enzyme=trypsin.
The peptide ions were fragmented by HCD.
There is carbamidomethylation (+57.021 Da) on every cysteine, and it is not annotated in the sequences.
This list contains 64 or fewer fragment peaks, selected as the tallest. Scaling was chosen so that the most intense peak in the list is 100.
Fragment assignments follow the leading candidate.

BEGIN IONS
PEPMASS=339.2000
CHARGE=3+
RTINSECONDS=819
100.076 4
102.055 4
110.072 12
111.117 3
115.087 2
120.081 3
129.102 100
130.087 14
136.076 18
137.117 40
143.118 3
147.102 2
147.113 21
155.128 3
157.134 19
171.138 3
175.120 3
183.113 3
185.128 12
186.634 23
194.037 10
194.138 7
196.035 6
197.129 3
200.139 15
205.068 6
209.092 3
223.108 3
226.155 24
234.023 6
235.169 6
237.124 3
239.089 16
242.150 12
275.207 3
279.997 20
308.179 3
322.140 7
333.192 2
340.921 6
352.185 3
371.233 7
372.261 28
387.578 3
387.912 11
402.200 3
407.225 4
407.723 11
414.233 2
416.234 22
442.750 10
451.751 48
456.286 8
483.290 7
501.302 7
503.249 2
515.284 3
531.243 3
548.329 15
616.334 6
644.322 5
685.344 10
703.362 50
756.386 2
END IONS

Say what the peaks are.
imm E 102.06, y(1)-H2O+ 129.10, y(1)-NH3+ 130.09, y(1)+ 147.11, a(2)+ 157.13, b(2)+ 185.13, y(3)++ 186.63, AK internal 200.14, PK internal 226.16, y(4)-H2O++ 242.15, y(2)+ 275.21, precursor-H2O+++ 333.19, y(6)++ 352.19, y(3)+ 372.26, AKSD internal 402.20, y(7)-H2O++ 407.23, y(7)-NH3++ 407.72, y(7)++ 416.23, y(8)-H2O++ 442.75, y(8)++ 451.75, y(4)-H2O+ 483.29, y(4)+ 501.30, b(5)+ 515.28, y(5)+ 616.33, b(6)+ 644.32, y(6)+ 703.36

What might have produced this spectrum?
LAKSDEPKK (almost certain)